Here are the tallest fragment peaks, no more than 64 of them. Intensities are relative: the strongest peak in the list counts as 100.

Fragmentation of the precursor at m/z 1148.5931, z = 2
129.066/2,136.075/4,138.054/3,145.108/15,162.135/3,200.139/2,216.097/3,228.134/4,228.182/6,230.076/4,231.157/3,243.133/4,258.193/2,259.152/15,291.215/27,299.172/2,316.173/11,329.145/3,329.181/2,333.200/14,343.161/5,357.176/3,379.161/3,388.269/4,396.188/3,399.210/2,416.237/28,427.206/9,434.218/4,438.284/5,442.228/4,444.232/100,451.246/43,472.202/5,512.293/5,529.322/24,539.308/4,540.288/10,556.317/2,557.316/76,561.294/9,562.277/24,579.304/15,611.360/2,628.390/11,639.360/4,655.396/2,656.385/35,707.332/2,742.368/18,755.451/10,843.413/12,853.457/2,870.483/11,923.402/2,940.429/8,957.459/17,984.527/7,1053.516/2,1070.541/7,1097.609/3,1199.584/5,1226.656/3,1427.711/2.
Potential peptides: {"[iTRAQ4plex]-NGQLVVDNLEINTYQC[Carbamidomethyl]K[iTRAQ4plex]": 0.99}
Modified residues: an iTRAQ 4-plex tag on the N-terminus, carbamidomethylation on C16 and an iTRAQ 4-plex tag on K17
Formula: C93[13C]6H162N26[15N]2O32S
Calculated monoisotopic mass: 2295.1773 Da
Mass error: -2.4 ppm
Intensity explained: 91%
Cleavages seen: 16 of 16
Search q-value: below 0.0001
Source protein: Glyceraldehyde-3-phosphate dehydrogenase, testis-specific (Gapdhs, Q64467)
Protein positions: 167-183
Taxon: Mus musculus
Order taken from the database: none
Peak annotations:
* 444.232 = b3
* 557.316 = b4
* 451.246 = y2
* 656.385 = b5
* 416.237 = a3
* 291.215 = y1
* 529.322 = a4
* 562.277 = y3-NH3
* 742.368 = y4
* 957.459 = y6
* 259.152 = b1
* 579.304 = y3
* 145.108 = cleaved tag
* 843.413 = y5
* 628.390 = a5
* 870.483 = b7
* 316.173 = b2
* 755.451 = b6
* 540.288 = b4-NH3
* 427.206 = b3-NH3
* 561.294 = y3-H2O
* 940.429 = y6-NH3
* 1070.541 = y7
* 984.527 = b8
* 472.202 = int. DNLE
* 1199.584 = y8
* 343.161 = int. DNL
* 442.228 = int. VDNL
* 639.360 = b5-NH3
* 136.075 = imm Y
* 434.218 = y2-NH3
* 228.134 = int. NL
* 539.308 = b4-H2O
* 230.076 = int. DN
* 243.133 = int. LE
* 231.157 = a1
* 216.097 = int. NT
* 1097.609 = b9
* 357.176 = int. NLE
* 1226.656 = b10
* 329.145 = int. VDN
* 379.161 = int. NTY
* 299.172 = int. GQL
* 1053.516 = y7-NH3
* 853.457 = b7-NH3
* 200.139 = int. NL-CO
* 329.181 = int. INT

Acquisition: This one is from Mus musculus. Recorded for this sample: material: sperm; itraq mix: Cmtm4 knockout and wild type. Proteolytic enzyme: trypsin. Run on Q Exactive.